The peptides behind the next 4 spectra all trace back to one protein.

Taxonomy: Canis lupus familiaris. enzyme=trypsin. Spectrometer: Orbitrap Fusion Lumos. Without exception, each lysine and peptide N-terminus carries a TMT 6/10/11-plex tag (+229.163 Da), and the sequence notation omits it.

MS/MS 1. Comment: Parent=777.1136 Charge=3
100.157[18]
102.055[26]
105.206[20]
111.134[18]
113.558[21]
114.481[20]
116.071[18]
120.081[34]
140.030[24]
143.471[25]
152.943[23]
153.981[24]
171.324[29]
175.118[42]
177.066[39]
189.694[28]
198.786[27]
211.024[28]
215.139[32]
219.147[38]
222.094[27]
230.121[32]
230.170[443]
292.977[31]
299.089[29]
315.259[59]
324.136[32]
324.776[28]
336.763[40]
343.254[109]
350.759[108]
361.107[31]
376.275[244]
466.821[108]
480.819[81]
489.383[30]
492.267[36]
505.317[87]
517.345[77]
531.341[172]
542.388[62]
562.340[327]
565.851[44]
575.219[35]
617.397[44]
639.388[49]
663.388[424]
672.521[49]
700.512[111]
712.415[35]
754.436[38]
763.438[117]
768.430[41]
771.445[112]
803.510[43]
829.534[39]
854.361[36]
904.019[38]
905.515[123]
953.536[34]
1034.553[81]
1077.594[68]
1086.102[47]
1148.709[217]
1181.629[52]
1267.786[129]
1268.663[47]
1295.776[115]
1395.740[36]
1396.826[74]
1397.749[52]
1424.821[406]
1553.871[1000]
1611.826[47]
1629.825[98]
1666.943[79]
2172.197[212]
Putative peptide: LKPYTSFEELTGEK 0.99
Marked peaks: 376.275 [y1], 505.317 [y2], 562.340 [y3], 663.388 [y4], 905.515 [y6], 1034.553 [y7], 1181.629 [y8], 1268.663 [y9], 1629.825 [y12], 343.254 [b1], 700.512 [b2], 350.759 [b2(2+)], 480.819 [b4(2+)], 531.341 [b5(2+)], 1148.709 [b6], 1295.776 [b7], 1424.821 [b8], 1553.871 [b9], 1666.943 [b10], 565.851 [b6-18(2+)], 639.388 [b7-18(2+)], 768.430 [b9-18(2+)], 315.259 [a1], 672.521 [a2], 1267.786 [a7], 1396.826 [a8], 771.445 [prec-17(3+)], 215.139 [int. LT], 102.055 [immonium E], 120.081 [immonium F], 230.170 [tag ion]

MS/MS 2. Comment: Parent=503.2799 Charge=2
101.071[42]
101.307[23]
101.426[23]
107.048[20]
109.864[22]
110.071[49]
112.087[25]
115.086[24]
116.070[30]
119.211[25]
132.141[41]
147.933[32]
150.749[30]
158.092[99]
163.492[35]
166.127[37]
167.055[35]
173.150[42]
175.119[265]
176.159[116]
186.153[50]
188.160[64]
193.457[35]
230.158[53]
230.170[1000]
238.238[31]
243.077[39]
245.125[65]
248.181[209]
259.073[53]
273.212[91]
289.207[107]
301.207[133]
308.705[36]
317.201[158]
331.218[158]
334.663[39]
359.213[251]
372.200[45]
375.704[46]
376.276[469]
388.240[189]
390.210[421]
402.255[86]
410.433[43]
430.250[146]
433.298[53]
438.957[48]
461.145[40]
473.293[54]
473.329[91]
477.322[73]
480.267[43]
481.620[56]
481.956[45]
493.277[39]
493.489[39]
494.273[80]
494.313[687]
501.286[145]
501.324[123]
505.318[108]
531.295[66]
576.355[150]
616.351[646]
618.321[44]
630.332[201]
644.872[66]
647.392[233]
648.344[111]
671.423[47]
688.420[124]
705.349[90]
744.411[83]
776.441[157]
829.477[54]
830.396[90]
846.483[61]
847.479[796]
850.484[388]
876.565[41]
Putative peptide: ASIDQSR 0.95
Marked peaks: 175.119 [y1], 390.210 [y3], 618.321 [y5], 705.349 [y6], 301.207 [b1], 388.240 [b2], 501.324 [b3], 616.351 [b4], 744.411 [b5], 158.092 [y1-17], 245.125 [y2-17], 372.200 [y3-18], 273.212 [a1], 473.329 [a3], 494.273 [prec-18(2+)], 101.071 [immonium Q], 112.087 [immonium R-17], 230.170 [tag ion]

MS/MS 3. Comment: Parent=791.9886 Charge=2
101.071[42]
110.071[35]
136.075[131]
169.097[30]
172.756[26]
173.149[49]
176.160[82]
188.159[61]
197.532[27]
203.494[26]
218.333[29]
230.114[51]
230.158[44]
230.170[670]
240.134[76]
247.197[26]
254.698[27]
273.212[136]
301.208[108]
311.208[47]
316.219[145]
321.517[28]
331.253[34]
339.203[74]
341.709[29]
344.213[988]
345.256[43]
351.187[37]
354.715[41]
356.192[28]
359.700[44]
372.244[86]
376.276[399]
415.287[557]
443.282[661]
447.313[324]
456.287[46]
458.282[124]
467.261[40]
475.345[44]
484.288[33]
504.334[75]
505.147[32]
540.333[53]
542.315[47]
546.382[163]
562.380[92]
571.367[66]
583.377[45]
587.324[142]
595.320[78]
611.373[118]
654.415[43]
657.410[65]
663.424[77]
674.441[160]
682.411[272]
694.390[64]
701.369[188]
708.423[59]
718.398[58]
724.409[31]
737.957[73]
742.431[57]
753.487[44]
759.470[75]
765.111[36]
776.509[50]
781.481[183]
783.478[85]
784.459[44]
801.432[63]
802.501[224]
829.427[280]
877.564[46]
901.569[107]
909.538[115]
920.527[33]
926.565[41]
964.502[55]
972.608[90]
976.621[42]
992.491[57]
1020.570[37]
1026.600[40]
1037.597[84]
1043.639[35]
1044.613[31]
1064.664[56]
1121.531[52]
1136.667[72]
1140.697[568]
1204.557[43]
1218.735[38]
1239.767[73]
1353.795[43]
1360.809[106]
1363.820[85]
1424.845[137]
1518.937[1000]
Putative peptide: NVPAAVQQVAK 0.99
Marked peaks: 376.276 [y1], 447.313 [y2], 546.382 [y3], 674.441 [y4], 802.501 [y5], 901.569 [y6], 972.608 [y7], 1043.639 [y8], 1140.697 [y9], 1239.767 [y10], 344.213 [b1], 443.282 [b2], 540.333 [b3], 611.373 [b4], 682.411 [b5], 781.481 [b6], 909.538 [b7], 1037.597 [b8], 1136.667 [b9], 657.410 [y4-17], 1020.570 [b8-17], 316.219 [a1], 415.287 [a2], 583.377 [a4], 654.415 [a5], 753.487 [a6], 783.478 [prec-17(2+)], 169.097 [int. PA], 240.134 [int. PAA], 339.203 [int. VPAA], 356.192 [int. VQQ], 467.261 [int. PAAVQ], 595.320 [int. PAAVQQ], 101.071 [immonium Q], 230.170 [tag ion]

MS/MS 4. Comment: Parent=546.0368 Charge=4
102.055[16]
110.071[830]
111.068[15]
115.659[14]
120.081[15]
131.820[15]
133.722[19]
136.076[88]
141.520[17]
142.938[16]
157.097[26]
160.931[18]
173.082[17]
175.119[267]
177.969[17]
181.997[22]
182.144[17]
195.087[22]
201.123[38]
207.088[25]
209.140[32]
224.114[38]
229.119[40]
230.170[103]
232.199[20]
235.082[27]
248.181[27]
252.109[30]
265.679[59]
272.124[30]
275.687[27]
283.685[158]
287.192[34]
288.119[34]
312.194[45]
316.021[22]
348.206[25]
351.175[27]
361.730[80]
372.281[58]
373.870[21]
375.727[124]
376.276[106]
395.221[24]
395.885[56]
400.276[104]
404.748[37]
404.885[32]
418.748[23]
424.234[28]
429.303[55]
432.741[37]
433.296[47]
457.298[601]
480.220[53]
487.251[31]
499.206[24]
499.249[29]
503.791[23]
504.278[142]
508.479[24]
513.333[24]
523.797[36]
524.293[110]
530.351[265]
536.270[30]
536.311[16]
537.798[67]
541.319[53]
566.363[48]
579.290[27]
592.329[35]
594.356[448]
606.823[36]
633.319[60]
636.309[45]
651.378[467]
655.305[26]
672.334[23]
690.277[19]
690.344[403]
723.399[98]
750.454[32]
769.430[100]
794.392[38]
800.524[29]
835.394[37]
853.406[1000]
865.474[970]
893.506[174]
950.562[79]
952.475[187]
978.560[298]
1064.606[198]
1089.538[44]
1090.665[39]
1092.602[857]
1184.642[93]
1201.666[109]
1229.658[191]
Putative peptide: GLGHGVDLNHVYGETLDR 0.99
Marked peaks: 175.119 [y1], 504.278 [y4], 633.319 [y5], 690.344 [y6], 853.406 [y7], 952.475 [y8], 1089.538 [y9], 794.392 [y14(2+)], 287.192 [b1], 400.276 [b2], 457.298 [b3], 594.356 [b4], 651.378 [b5], 750.454 [b6], 375.727 [b6(2+)], 865.474 [b7], 978.560 [b8], 1092.602 [b9], 1229.658 [b10], 487.251 [y4-17], 672.334 [y6-18], 835.394 [y7-18], 536.270 [y9-18(2+)], 424.234 [b7-18(2+)], 537.798 [b9-18(2+)], 606.823 [b10-17(2+)], 372.281 [a2], 429.303 [a3], 566.363 [a4], 950.562 [a8], 1064.606 [a9], 1201.666 [a10], 157.097 [int. GV], 195.087 [int. GH], 201.123 [int. DL-28], 224.114 [int. NH-28], 229.119 [int. DL], 252.109 [int. NH], 272.124 [int. GVD], 288.119 [int. GET], 351.175 [int. NHV], 480.220 [int. DLNH], 102.055 [immonium E], 110.071 [immonium H], 136.076 [immonium Y], 230.170 [tag ion]

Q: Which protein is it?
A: Prostaglandin G/H synthase 2 (PTGS2, A0A8C0LV05).

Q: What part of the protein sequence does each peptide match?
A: GLGHGVDLNHVYGETLDR (295-312), NVPAAVQQVAK (511-521), ASIDQSR (522-528), LKPYTSFEELTGEK (544-557).

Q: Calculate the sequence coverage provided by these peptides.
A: The protein has 690 residues and they cover 50 of them (7%).